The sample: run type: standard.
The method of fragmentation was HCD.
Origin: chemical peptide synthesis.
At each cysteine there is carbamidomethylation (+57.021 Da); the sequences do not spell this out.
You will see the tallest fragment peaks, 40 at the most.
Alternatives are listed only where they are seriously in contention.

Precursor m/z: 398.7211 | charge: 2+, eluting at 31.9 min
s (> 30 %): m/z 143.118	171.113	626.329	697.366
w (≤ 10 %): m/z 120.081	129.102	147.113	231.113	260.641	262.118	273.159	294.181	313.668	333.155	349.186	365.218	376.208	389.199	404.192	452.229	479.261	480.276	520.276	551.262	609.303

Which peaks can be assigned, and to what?
120.081 imm. F | 129.102 y1-18 | 143.118 a2 | 147.113 y1 | 171.113 b2 | 262.118 internal FN | 294.181 y2 | 313.668 y5^2+ | 333.155 internal AFN | 349.186 y6^2+ | 365.218 y3 | 404.192 internal AFNA | 479.261 y4 | 609.303 y5-17 | 626.329 y5 | 697.366 y6

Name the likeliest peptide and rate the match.
VAFNAFK - confident, 99%